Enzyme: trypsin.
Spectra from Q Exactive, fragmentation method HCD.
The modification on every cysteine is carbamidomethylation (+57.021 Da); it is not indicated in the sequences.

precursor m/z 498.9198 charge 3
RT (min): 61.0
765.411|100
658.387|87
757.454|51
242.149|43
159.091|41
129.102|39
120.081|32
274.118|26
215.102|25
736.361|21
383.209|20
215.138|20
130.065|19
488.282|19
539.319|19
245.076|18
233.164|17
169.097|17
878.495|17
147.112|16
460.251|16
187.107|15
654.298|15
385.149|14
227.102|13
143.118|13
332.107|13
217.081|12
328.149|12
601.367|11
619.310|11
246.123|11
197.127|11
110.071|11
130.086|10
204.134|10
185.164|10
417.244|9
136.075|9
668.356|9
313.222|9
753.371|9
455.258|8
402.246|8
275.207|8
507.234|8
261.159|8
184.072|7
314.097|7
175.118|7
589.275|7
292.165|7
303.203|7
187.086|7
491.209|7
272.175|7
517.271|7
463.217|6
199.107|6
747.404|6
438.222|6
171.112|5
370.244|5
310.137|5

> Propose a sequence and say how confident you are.
  VDESWLPETYKK 0.99

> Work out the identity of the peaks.
y6 765.411
Imm-W 159.091
y1-H2O 129.102
b2 215.102
y6++ 383.209
y4 539.319
y7 878.495
y1 147.112
a2 187.107
internal DES 332.107
internal PET 328.149
internal PETYK 619.310
y1-NH3 130.086
Imm-Y 136.075
y5 668.356
y2 275.207
y4-H2O++ 261.159
internal DES-H2O 314.097
internal PETY 491.209
y6-H2O 747.404
internal PET-H2O 310.137

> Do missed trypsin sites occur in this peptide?
Yes, 1: after K11.